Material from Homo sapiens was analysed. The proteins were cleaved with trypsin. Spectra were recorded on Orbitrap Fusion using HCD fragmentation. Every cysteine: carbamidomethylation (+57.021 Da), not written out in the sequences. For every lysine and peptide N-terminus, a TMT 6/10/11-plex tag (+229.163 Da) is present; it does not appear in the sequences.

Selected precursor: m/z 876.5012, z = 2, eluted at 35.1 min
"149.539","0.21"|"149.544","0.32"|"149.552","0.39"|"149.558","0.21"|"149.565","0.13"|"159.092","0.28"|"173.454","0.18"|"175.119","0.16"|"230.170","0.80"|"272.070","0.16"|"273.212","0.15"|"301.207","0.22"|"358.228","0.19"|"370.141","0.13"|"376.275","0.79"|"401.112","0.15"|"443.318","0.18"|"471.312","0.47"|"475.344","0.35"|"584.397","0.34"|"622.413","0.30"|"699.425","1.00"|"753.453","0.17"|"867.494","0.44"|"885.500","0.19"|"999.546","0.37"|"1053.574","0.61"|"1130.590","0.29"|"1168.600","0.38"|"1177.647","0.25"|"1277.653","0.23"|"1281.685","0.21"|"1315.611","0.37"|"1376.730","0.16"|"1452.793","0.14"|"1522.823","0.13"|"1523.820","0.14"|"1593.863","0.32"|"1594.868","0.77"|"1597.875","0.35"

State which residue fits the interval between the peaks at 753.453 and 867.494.
Subtraction gives 114.041, which matches the residue mass of asparagine (N) (114.043).

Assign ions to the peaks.
| m/z | ion |
|---|---|
| 376.275 | y1 |
| 475.344 | y2 |
| 622.413 | y3 |
| 753.453 | y4 |
| 867.494 | y5 |
| 1053.574 | y6 |
| 1168.600 | y7 |
| 1281.685 | y8 |
| 301.207 | b1 |
| 358.228 | b2 |
| 471.312 | b3 |
| 584.397 | b4 |
| 699.425 | b5 |
| 885.500 | b6 |
| 999.546 | b7 |
| 1130.590 | b8 |
| 1277.653 | b9 |
| 1376.730 | b10 |
| 273.212 | a1 |
| 443.318 | a3 |
| 159.092 | immonium W |
| 230.170 | tag ion |

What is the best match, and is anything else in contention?
AGLIDWNMFVK
Assignment confidence: 0.99
Not ruled out: none found

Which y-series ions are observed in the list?
y1, y2, y3, y4, y5, y6, y7 and y8.

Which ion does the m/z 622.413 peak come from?
Peak m/z 622.413 -> y3: the last 3 residues (FVK), charge 1+.